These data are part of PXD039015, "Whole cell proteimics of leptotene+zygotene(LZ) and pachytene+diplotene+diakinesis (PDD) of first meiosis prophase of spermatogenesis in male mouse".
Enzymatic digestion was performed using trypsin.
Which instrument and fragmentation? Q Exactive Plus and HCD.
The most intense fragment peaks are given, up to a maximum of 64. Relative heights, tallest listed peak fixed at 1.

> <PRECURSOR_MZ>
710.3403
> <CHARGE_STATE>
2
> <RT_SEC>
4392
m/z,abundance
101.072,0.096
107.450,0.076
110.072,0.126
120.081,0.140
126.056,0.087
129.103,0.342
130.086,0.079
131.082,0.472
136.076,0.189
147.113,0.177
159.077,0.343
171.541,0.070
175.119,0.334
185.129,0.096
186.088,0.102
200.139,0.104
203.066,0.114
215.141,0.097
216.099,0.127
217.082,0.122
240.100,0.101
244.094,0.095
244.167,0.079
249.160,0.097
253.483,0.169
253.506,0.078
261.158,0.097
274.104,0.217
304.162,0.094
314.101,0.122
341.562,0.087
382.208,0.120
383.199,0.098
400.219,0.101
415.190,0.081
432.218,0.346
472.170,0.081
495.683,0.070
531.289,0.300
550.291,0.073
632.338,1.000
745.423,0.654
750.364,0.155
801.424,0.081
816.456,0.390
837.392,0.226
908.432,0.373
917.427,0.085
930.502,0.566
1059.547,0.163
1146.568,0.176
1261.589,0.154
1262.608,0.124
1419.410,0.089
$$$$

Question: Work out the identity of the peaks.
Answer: 175.119 [y1 +R], 304.162 [y2 +E], 432.218 [y3 +Q], 531.289 [y4 +V], 632.338 [y5 +T], 745.423 [y6 +L], 816.456 [y7 +A], 930.502 [y8 +N], 1059.547 [y9 +E], 1146.568 [y10 +S], 1261.589 [y11 +D], 159.077 [b2 +SA], 274.104 [b3 +D], 415.190 [y3-NH3], 400.219 [y7-NH3²⁺], 472.170 [b5-H2O], 131.082 [a2], 185.129 [internal AL], 186.088 [internal NA], 203.066 [internal DS], 215.141 [internal LT], 216.099 [internal EN-CO], 217.082 [internal SE], 244.094 [internal EN], 101.072 [Q immonium]

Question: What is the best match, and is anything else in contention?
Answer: SADSENALTVQER
Assignment confidence: 0.99

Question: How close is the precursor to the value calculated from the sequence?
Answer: +1.6 ppm, based on a calculated m/z of 710.3392.